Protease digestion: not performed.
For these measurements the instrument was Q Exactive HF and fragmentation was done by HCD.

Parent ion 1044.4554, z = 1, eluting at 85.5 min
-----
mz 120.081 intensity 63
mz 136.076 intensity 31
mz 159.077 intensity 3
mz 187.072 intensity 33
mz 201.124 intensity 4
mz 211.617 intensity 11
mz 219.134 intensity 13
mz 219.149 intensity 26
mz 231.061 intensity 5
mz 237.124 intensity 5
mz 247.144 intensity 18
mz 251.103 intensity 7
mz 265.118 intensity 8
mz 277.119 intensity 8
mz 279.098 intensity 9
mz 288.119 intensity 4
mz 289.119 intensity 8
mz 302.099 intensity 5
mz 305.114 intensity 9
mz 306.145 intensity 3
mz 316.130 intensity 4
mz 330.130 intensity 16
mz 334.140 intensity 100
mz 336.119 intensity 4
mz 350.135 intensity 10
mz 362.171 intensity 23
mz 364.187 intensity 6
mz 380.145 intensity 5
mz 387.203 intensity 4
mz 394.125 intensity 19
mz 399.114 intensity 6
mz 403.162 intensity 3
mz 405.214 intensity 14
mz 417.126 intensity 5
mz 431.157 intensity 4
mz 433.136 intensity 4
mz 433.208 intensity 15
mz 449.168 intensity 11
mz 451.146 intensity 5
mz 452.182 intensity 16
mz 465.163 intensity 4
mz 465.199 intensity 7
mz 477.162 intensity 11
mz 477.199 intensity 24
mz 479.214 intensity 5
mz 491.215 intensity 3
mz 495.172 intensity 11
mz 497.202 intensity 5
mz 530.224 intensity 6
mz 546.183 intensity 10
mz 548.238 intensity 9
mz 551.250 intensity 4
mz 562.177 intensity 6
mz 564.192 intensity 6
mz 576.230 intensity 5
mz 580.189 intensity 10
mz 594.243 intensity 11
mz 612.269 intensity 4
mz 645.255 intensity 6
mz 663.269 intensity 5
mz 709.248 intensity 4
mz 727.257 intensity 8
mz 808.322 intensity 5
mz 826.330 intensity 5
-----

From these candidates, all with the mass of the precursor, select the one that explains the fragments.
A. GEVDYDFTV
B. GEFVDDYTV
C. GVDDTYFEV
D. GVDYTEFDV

Answer: B

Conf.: near certain, 99%
Peak labels:
b_3 334.140
F immonium 120.081
b_2 187.072
Y immonium 136.076
FV-CO internal 219.149
FVDD internal 477.199
FVD internal 362.171
DDY internal 394.125
FV internal 247.144
VDD internal 330.130
b_4 433.208
a_4 405.214
y_2 219.134
y_5-H2O 594.243
DDYT internal 495.172
DY internal 279.098
b_5 548.238
EF internal 277.119
YT internal 265.118
DY-CO internal 251.103
b_6-H2O 645.255
b_5-H2O 530.224
y_3-H2O 364.187
y_4-H2O 479.214
DYT internal 380.145
b_7-H2O 808.322
b_6 663.269
YT-CO internal 237.124
b_7 826.330
DD internal 231.061
y_2-H2O 201.124
a_2 159.077
a_3 306.145
EFVD internal 491.215